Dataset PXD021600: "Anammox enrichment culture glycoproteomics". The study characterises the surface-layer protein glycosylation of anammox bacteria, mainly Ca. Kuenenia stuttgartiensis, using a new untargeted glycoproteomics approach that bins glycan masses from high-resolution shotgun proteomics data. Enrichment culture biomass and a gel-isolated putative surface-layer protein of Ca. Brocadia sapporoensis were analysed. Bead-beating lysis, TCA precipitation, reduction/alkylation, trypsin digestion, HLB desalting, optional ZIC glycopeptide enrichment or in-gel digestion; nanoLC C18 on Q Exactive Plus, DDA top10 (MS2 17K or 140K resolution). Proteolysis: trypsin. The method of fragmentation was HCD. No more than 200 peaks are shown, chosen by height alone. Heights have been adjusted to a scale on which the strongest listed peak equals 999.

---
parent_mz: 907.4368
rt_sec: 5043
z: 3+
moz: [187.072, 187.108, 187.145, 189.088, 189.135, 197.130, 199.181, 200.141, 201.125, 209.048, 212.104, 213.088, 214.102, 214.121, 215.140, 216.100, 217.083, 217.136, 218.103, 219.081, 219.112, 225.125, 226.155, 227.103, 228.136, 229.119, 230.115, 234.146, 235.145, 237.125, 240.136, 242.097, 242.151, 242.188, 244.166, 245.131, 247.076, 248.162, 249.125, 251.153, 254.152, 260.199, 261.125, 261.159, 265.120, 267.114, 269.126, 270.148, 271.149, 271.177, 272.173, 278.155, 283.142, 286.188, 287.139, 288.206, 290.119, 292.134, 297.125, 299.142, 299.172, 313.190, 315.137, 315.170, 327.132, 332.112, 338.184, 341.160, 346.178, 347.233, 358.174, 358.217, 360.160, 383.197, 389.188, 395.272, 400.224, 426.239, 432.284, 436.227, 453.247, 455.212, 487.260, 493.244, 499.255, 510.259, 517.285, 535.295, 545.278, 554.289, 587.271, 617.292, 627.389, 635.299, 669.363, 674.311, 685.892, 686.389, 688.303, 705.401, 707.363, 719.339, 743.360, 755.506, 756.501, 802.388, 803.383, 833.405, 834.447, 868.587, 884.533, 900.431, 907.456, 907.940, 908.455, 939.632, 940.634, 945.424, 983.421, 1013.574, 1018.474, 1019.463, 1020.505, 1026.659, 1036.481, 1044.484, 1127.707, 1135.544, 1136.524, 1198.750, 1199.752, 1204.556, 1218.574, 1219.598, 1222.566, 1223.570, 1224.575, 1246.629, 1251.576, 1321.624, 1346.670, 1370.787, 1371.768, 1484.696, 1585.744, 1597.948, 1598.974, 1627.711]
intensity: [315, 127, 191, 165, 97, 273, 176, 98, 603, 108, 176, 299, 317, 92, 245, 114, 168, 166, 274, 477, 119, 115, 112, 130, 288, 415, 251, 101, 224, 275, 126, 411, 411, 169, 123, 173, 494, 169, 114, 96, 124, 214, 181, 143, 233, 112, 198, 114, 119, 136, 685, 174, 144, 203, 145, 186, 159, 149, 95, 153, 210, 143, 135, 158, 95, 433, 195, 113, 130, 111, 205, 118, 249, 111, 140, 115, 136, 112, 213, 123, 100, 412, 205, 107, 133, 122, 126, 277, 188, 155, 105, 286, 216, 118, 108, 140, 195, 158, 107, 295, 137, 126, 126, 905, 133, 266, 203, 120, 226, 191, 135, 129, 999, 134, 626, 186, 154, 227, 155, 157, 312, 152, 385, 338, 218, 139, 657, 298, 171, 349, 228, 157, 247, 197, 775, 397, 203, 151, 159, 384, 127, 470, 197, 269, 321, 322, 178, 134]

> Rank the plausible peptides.
DMLKGEQFSVTYVSDGEEGLKEMK
Est. probability: 99%

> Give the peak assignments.
1222.566: y11, 247.076: b2, 219.081: a2, 1223.570: y11 isotope, 1020.505: y9, 1321.624: y12, 1585.744: b14, 1018.474: b9-H2O, 1135.544: b10, 705.401: y6, 535.295: y4, 1484.696: y13, 802.388: b7, 360.160: b3, 1218.574: b11-H2O, 834.447: y7, 1036.481: b9, 1224.575: y11 2nd isotope, 545.278: b5, 261.125: y2-NH3, 278.155: y2, 315.170: KGE internal, 1204.556: y11-H2O, 1019.463: b9-NH3, 674.311: b6, 389.188: y3-H2O, 517.285: y4-H2O

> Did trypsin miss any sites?
2 skipped, after K4 and K21.

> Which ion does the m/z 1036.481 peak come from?
Assignment for m/z 1036.481: b9, i.e. the first 9 residues (DMLKGEQFS), charge 1+.

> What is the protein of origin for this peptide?
Response regulator SypE (cheY, Q1PYR1, Kuenenia stuttgartiensis), residues 19 to 42.

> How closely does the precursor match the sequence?
Calc. m/z 907.4313, error +6.1 ppm.